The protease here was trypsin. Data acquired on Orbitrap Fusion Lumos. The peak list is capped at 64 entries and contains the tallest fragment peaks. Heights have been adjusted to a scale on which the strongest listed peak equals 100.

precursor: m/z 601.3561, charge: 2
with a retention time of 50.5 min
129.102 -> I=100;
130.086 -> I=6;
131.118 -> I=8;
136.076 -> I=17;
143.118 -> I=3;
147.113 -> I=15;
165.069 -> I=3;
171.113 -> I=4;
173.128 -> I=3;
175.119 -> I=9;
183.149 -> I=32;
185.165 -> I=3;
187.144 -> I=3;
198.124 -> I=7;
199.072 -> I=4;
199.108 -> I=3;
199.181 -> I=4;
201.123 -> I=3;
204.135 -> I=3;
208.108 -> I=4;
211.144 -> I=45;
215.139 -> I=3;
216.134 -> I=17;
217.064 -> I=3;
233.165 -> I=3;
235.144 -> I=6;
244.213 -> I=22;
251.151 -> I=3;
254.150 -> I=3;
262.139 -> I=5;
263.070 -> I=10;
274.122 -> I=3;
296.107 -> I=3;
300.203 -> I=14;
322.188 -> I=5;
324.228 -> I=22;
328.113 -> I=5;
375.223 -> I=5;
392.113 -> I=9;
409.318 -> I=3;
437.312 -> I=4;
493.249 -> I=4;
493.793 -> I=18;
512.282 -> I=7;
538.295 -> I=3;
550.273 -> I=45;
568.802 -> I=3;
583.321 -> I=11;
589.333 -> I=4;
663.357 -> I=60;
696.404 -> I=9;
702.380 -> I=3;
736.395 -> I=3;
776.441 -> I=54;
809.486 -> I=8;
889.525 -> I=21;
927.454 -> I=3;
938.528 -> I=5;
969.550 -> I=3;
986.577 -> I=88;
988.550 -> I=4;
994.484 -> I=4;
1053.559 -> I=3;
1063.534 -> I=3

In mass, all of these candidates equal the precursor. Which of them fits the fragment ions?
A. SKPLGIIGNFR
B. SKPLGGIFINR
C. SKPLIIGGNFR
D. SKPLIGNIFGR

C. Totals of matched b and y ions: 8 for A, 6 for B, 10 for C and 7 for D.

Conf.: very high
Explained peaks: 175.12: y1 +R; 322.19: y2 +F; 493.25: y4 +GN; 550.27: y5 +G; 663.36: y6 +I; 776.44: y7 +I; 889.53: y8 +L; 986.58: y9 +P; 493.79: y9^2; 216.13: b2 +SK; 969.55: y9-NH3; 198.12: b2-H2O; 199.11: b2-NH3; 143.12: int IG-CO; 171.11: int IG; 183.15: int PL-CO; 211.14: int PL; 324.23: int PLI; 437.31: int PLII
Likely co-fragmented peptide: M(ox)DELLAHLDK, 2+, precursor 600.80. Ions: 147.11: y1; 262.14: y2; 263.07: b2; 375.22: y3; 392.11: b3; 512.28: y4; 583.32: y5; 696.40: y6; 809.49: y7; 938.53: y8; 1053.56: y9